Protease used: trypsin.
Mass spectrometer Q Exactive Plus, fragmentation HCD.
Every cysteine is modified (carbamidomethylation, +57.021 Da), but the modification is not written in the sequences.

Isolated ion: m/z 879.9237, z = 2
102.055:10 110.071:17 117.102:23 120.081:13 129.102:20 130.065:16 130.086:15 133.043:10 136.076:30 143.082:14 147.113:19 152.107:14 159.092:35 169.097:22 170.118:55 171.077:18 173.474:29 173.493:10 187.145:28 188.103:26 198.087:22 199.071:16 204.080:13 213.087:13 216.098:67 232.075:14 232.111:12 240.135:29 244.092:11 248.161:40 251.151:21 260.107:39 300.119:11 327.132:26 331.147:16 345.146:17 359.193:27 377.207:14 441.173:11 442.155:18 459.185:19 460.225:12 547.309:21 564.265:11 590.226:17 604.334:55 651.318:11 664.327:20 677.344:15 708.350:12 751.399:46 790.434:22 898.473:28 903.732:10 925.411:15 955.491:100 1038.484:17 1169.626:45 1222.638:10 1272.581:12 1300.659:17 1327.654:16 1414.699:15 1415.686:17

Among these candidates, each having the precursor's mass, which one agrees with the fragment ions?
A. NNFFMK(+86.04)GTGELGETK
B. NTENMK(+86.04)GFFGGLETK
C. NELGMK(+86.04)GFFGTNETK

B

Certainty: 90%
Peak labels:
955.491	y9
216.098	b2
604.334	y6
751.399	y7
1169.626	y10
248.161	y2
898.473	y8
359.193	y3-H2O
188.103	a2
327.132	b3-H2O
198.087	b2-H2O
547.309	y5
129.102	y1-H2O
459.185	b4
147.113	y1
442.155	b4-NH3
345.146	b3
590.226	b5
1300.659	y11
199.071	b2-NH3
1414.699	y12
130.086	y1-NH3
377.207	y3
120.081	immonium F
460.225	internal-NMK(+86.04)
441.173	b4-H2O
244.092	internal-EN
102.055	immonium E